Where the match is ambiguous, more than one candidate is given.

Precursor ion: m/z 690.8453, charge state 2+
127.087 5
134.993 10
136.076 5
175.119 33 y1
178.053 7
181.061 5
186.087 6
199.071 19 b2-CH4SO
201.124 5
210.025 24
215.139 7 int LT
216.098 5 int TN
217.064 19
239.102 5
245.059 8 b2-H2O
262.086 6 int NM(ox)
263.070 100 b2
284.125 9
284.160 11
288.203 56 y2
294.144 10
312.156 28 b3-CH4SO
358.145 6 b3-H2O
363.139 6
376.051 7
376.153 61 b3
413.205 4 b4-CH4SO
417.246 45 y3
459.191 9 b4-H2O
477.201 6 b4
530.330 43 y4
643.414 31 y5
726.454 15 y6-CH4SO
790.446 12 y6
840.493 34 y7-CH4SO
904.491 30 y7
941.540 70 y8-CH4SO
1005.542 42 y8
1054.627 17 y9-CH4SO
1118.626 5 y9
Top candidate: M(ox)DLTNM(ox)IIELR
How sure: high
Not ruled out: -
PTMs: oxidation on M1 and oxidation on M6
Elemental formula: C57H101N15O20S2
Source protein: Band 7 protein (SEA0027, Q54704)
Measured neutral mass: 1379.676 Da

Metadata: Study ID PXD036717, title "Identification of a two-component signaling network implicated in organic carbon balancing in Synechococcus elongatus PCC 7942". Material from Synechococcus elongatus PCC 7942 = FACHB-805 was analysed. Recorded for this sample: strain: PCC 7942; material: cells; genotype: sucrose export strain (CscB-SPS); extract: streptavidin-enriched biotinylated proteins; comparison: CikB-APEX2 bait versus parent strain without fusion. The digest was prepared with trypsin. Instrument for these spectra: Q Exactive. Where isotope peaks gave a fragment's charge, it was converted to its singly charged m/z.